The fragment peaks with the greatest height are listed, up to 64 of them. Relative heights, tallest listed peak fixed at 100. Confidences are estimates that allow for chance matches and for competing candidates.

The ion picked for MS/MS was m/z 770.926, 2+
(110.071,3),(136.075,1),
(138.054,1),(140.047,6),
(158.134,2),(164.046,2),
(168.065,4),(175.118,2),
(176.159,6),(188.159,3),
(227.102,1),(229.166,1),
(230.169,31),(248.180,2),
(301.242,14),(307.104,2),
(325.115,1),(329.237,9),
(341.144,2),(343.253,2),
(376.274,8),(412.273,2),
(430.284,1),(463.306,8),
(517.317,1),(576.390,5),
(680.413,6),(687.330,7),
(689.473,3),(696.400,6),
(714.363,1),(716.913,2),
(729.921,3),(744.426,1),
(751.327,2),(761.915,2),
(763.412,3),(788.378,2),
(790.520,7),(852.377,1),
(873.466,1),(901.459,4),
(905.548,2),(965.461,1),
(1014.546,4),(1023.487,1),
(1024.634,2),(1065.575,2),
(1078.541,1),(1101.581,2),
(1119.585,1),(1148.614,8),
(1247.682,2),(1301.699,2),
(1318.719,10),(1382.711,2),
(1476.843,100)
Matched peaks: 230.169 cleaved tag; 301.242 a_1; 329.237 b_1; 376.274 y_1; 412.273 b_2-64; 463.306 y_2; 576.390 y_3; 687.330 b_4-64; 689.473 y_4; 751.327 b_4; 761.915 p-18(2+); 788.378 b_5-64; 790.520 y_5; 852.377 b_5; 901.459 b_6-64; 905.548 y_6; 965.461 b_6; 1014.546 b_7-64; 1065.575 y_7; 1078.541 b_7; 1101.581 b_8-64; 1148.614 y_8-64
Match: [+229.1629]-VM[+15.9949]C[+57.0215]DTLLSK[+229.1629]
Match confidence: 0.99
Modifications: a TMT 6/10/11-plex tag on the N-terminus, oxidation on M2, carbamidomethylation on C3 and a TMT 6/10/11-plex tag on K9; Share of listed intensity explained: 40%; Bond coverage: 8 of 8; Observed mass: 1539.837 Da; Order not fixed by the main ion series: none

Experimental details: Sample organism: Nematostella vectensis. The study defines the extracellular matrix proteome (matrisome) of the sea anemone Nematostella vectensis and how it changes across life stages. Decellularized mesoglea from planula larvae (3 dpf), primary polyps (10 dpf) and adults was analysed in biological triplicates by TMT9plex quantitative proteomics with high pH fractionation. Sample conditions: material: decellularized mesoglea (extracellular matrix). Enzyme: trypsin. Instrument: Q Exactive.